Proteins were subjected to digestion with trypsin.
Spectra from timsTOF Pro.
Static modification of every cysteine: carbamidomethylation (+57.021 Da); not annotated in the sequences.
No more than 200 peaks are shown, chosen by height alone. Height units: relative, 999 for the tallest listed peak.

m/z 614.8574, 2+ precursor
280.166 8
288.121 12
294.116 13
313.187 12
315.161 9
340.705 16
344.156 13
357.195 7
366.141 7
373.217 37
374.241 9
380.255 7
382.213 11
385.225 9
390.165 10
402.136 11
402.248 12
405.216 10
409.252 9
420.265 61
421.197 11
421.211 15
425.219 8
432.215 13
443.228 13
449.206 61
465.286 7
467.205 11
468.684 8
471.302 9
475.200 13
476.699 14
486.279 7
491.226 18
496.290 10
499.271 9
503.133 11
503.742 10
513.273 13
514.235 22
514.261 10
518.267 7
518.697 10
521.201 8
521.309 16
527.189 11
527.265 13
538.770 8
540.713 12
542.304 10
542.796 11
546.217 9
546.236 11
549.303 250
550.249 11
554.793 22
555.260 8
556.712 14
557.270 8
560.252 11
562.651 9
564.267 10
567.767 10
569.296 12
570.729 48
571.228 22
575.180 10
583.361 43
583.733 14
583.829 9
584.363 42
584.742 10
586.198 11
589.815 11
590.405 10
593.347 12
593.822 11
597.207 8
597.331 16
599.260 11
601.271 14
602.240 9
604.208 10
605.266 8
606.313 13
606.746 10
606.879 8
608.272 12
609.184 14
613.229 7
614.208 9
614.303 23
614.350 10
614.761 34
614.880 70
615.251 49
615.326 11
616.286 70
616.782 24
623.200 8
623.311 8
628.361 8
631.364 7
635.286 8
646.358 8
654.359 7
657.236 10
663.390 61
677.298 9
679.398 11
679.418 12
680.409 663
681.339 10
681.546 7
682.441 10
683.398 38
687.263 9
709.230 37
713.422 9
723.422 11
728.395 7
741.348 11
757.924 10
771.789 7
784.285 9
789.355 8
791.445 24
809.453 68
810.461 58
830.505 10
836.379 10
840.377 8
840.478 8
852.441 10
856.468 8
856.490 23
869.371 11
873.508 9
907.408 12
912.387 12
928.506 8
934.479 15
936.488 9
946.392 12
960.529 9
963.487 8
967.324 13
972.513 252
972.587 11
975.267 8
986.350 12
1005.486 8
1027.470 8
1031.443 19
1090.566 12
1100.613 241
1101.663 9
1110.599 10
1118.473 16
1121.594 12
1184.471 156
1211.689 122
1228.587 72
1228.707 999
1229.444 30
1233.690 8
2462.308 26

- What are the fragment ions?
    1228.707 precursor
  680.409 y6
  972.513 y8
  549.303 b4
  1100.613 y9
  809.453 y7
  663.390 y6-NH3
  420.265 b3
  810.461 y7 13C
  583.361 y5
  373.217 y3
  791.445 y7-H2O
  856.490 b7
  340.705 y6^2
  521.309 a4
  421.211 internal KYE
  402.248 b3-H2O
  542.304 y9-NH3^2
  390.165 internal YEP
  646.358 b5

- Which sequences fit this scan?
  KKYEPPIPTR
Match confidence: very strong
Other contenders: -